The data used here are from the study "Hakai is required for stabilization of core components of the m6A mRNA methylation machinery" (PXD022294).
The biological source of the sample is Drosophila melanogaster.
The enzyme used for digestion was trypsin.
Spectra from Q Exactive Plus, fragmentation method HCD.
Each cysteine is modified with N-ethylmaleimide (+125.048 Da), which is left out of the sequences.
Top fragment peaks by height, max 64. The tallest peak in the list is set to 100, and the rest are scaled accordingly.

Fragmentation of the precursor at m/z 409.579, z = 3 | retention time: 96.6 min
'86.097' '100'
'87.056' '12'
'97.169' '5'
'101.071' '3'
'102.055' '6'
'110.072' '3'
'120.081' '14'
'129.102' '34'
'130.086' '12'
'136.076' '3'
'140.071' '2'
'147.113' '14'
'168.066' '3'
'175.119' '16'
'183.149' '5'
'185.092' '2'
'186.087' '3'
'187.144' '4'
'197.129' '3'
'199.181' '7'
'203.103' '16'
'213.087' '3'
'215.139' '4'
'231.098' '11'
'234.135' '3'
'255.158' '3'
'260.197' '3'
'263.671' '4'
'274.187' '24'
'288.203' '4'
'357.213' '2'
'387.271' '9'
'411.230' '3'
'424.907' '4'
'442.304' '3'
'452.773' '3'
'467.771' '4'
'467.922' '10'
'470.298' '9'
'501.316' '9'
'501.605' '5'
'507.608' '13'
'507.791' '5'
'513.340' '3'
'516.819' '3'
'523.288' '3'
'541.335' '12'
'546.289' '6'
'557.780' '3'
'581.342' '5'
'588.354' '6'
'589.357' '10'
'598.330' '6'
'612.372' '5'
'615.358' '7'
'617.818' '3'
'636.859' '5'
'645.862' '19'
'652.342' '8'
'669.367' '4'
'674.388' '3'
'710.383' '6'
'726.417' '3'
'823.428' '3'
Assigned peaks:
- imm L/I, 86.097
- y2+, 274.187
- y1+, 175.119
- imm N, 87.056
- b5+, 541.335
- b4+, 470.298
- y4+, 501.316
- y3+, 387.271
- y5+, 615.358
- y5-NH3+, 598.330
- b6+, 612.372
- y6-NH3+, 669.367
- a5+, 513.340
- b8-NH3+, 823.428
- a4+, 442.304
- internal AN, 186.087
- b7+, 726.417
- b3+, 357.213
First choice: KIDLAANNIVR
Confidence: very high
Lower-ranked matches: none close
PTMs: none
Share of listed intensity explained: 44%
Bonds covered: 8 of 10
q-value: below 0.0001
Protein: Dosage compensation regulator mle (mle, P24785)
Order not fixed by the main ion series: K1-D3